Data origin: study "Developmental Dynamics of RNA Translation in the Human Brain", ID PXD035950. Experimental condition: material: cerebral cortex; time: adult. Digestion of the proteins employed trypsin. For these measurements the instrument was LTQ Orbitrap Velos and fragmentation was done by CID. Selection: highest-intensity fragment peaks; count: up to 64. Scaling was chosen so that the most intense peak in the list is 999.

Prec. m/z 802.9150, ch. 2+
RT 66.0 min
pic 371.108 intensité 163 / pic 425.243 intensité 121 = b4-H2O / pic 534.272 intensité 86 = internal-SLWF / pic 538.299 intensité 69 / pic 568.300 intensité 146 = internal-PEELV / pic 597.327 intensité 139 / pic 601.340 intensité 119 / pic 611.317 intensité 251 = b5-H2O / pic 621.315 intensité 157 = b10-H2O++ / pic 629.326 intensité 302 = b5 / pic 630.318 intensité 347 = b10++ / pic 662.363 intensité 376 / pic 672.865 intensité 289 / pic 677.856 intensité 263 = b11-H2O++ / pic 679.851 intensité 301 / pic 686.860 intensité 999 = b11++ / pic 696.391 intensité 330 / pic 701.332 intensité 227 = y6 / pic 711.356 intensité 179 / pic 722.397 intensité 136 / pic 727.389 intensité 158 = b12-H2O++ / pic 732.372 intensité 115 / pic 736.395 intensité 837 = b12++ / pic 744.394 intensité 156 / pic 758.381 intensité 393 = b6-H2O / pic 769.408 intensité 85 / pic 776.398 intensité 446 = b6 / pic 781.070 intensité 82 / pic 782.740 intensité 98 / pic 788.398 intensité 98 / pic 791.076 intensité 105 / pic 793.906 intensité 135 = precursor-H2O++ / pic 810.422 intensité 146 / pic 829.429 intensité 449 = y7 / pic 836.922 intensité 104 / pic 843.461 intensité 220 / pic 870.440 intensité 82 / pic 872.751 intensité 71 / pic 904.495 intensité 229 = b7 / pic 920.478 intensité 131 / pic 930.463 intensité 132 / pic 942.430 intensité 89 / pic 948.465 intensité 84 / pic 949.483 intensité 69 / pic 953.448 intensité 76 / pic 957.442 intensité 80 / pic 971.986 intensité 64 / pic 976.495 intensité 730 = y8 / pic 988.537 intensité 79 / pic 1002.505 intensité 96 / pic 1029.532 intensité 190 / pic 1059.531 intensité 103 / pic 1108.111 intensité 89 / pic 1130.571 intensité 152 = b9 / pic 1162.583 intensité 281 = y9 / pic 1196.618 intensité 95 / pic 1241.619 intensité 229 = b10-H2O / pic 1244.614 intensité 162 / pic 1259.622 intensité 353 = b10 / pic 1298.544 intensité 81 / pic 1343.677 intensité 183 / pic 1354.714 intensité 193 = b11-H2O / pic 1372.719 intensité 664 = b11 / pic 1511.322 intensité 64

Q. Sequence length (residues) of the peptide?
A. Number of residues: 13.

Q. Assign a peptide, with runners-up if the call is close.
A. EISLWFKPEELVD [0.99]

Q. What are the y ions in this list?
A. y6, y7, y8 and y9.

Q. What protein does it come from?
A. Nucleoside diphosphate kinase B (NME2, P22392), residues 129 to 141.

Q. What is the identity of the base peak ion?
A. m/z 686.860 is assigned as b11++, that is, the first 11 residues (EISLWFKPEEL), charge 2+.